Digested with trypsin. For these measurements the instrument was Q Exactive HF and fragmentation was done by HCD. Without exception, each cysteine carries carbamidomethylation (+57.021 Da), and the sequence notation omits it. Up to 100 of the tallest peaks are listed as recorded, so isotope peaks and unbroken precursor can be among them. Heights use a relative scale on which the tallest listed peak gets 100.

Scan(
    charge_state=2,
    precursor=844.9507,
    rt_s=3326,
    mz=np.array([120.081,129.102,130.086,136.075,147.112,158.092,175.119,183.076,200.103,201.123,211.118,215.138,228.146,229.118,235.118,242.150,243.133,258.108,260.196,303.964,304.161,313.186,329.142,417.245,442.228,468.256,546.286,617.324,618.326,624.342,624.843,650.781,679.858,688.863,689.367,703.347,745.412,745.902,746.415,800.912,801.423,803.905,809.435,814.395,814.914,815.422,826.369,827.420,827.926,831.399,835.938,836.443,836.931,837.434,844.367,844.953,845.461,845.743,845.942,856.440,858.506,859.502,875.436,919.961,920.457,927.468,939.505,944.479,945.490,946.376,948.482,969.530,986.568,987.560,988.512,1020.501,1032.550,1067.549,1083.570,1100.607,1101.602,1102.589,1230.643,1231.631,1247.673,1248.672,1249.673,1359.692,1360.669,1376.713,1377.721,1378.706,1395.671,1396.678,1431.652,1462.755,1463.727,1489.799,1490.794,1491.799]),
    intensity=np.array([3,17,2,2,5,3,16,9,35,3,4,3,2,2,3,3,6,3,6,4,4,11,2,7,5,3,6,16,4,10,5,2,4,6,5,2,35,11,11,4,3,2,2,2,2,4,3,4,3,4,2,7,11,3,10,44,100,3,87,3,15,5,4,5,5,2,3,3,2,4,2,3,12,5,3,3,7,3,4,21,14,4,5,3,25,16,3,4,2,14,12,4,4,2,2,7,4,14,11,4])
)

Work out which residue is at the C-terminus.
It is arginine (R).

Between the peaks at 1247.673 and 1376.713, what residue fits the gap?
For a gap of 129.040, the match is glutamate (E), with residue mass 129.043.

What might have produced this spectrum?
AQLEFNQIKAEIER, 0.99

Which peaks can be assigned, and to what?
* 175.119 = y(1)
* 304.161 = y(2)
* 417.245 = y(3)
* 546.286 = y(4)
* 617.324 = y(5)
* 745.412 = y(6)
* 858.506 = y(7)
* 986.568 = y(8)
* 1100.607 = y(9)
* 1247.673 = y(10)
* 624.342 = y(10)^2
* 1376.713 = y(11)
* 688.863 = y(11)^2
* 1489.799 = y(12)
* 809.435 = y(13)^2
* 200.103 = b(2)
* 313.186 = b(3)
* 442.228 = b(4)
* 703.347 = b(6)
* 831.399 = b(7)
* 944.479 = b(8)
* 158.092 = y(1)-17
* 969.530 = y(8)-17
* 1083.570 = y(9)-17
* 1230.643 = y(10)-17
* 1359.692 = y(11)-17
* 679.858 = y(11)-18^2
* 800.912 = y(13)-17^2
* 183.076 = b(2)-17
* 927.468 = b(8)-17
* 835.938 = prec-18^2
* 836.443 = prec-17^2
* 844.953 = prec^2
* 215.138 = int LE-28
* 242.150 = int QL
* 243.133 = int LE
* 120.081 = Imm-F
* 618.326 = y(5) isotope
* 624.843 = y(10)^2 isotope
* 689.367 = y(11)^2 isotope
* 746.415 = y(6) isotope
* 859.502 = y(7) isotope
* 945.490 = b(8) isotope
* 1101.602 = y(9) isotope
* 1248.672 = y(10) isotope
* 1249.673 = y(10) 2nd isotope
* 1377.721 = y(11) isotope
* 1490.794 = y(12) isotope
* 1491.799 = y(12) 2nd isotope

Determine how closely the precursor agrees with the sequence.
Using the theoretical m/z of 844.9519, one obtains an error of -1.5 ppm.

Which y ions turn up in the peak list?
y1, y2, y3, y4, y5, y6, y7, y8, y9, y10, y11, y12 and y13.

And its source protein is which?
Myosin-6 (Myh6, Q02566), residues 1563 to 1576; the same sequence is also encoded elsewhere (other genes: 1).

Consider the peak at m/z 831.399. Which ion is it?
mz=831.399; ion=b(7); description=the first 7 residues (AQLEFNQ), charge 1+